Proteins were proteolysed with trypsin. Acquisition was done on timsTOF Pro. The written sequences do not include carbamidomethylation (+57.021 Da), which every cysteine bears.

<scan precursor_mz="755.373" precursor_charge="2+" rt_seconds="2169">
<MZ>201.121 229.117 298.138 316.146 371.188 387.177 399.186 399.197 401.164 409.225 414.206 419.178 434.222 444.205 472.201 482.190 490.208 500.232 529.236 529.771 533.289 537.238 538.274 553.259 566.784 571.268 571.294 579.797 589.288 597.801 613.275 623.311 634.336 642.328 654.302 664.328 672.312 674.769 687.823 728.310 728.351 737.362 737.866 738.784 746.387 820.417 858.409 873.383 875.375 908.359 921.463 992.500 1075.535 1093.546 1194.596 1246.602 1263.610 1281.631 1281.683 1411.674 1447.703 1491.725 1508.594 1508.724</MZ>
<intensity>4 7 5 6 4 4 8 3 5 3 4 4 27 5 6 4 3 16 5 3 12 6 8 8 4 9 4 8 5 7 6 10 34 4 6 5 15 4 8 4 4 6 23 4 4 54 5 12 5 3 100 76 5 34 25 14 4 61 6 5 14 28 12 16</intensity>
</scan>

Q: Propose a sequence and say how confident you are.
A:
#1 VESTTATWTVTGEK (secure)

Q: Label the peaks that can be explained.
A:
* 434.222 = y4
* 533.289 = y5 +V
* 634.336 = y6 +T
* 820.417 = y7 +W
* 921.463 = y8 +T
* 992.500 = y9 +A
* 1093.546 = y10 +T
* 1194.596 = y11 +T
* 597.801 = y11++
* 1281.631 = y12 +S
* 229.117 = b2 +VE
* 316.146 = b3 +S
* 1075.535 = y10-H2O
* 538.274 = y10-H2O++
* 1263.610 = y12-H2O
* 298.138 = b3-H2O
* 399.186 = b4-H2O
* 500.232 = b5-H2O
* 571.268 = b6-H2O
* 672.312 = b7-H2O
* 201.121 = a2
* 419.178 = internal-ESTT

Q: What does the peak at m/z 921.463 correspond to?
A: Ion: y8. m/z: 921.463. Corresponds to the last 8 residues (TWTVTGEK), charge 1+.

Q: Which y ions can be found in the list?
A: y4, y5, y6, y7, y8, y9, y10, y11 and y12.